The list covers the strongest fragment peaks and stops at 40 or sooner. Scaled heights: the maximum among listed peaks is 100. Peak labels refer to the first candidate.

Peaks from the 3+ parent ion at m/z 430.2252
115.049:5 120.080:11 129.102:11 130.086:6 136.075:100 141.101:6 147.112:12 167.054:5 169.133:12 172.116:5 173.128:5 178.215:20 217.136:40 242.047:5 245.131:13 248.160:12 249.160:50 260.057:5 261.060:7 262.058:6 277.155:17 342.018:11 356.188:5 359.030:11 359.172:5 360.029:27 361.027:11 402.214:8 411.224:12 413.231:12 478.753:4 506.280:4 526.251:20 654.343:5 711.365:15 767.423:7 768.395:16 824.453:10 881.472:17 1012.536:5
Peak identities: 147.112 -> y1, 248.160 -> y2, 411.224 -> y3, 526.251 -> y4, 768.395 -> y5, 881.472 -> y6, 277.155 -> b2, 129.102 -> y1-18, 130.086 -> y1-17, 249.160 -> a2, 217.136 -> internal LM-28, 245.131 -> internal LM, 136.075 -> Y immonium
Candidate: YLMLK[+114.0429]DYTK - almost certain
Mods: a diglycine remnant of ubiquitin on K5
Calculated monoisotopic mass: 1287.6533 Da
Explained intensity: 59%
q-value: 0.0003
Protein: Melanoma-associated antigen D1 (MAGED1, Q9Y5V3)
Position in protein: 481-489
Species: Homo sapiens
Neutral mass: 1287.654 Da

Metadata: The analysed material came from Homo sapiens. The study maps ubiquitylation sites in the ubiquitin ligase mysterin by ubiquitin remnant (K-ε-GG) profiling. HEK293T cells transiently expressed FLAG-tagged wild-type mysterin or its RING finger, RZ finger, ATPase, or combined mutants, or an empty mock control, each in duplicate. Conditions of this sample: strain: HEK293T; material: cells; genotype: mysterin RING finger mutant (H4014N) overexpression; extract: K-ε-GG ubiquitin remnant peptide enrichment. Digestion: trypsin. Run on Orbitrap Fusion Lumos, fragmented with HCD.